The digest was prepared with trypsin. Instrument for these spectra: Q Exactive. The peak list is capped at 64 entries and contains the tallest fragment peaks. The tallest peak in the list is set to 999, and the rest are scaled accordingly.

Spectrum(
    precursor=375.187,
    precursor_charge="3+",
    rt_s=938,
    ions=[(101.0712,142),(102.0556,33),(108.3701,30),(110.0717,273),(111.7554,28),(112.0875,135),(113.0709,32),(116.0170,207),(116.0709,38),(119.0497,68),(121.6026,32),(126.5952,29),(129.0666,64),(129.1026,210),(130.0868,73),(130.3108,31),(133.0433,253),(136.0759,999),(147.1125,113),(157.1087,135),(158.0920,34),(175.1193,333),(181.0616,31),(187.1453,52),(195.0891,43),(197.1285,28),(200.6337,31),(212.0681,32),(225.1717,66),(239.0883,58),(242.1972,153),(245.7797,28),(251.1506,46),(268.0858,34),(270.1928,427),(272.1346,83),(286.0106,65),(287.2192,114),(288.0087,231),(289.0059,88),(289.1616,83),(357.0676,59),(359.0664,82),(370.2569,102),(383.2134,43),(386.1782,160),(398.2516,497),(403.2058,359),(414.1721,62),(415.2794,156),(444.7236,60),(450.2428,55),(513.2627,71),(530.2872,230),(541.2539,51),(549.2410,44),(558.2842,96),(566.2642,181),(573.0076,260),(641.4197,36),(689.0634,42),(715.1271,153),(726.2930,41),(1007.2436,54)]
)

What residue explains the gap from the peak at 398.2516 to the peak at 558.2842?
The difference is 160.0326, which corresponds to cysteine (C) with carbamidomethylation, residue mass 160.0306.

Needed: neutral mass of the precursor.
1122.539 Da [(m/z − 1.00728) × 3].

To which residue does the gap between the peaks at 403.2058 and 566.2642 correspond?
It works out to 163.0584, which fits tyrosine (Y) (residue mass 163.0633).

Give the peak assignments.
imm(Y): 136.08
b3: 398.25
b2: 270.19
y3: 403.21
y1: 175.12
imm(C(cam)): 133.04
a4: 530.29
y4: 566.26
y3-NH3: 386.18
a2: 242.20
imm(Q): 101.07
y1-H2O: 157.11
imm(R-NH3): 112.09
a3: 370.26
b4: 558.28
y2: 289.16
y2-NH3: 272.13
b4-NH3: 541.25
y4-NH3: 549.24
y5: 726.29
y1-NH3: 158.09
b2-H2O++: 126.60

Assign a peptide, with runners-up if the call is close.
RLQC(+57.02)YNNR (99%)

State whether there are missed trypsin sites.
Total missed: 1 (after R1).

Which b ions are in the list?
b2, b3 and b4.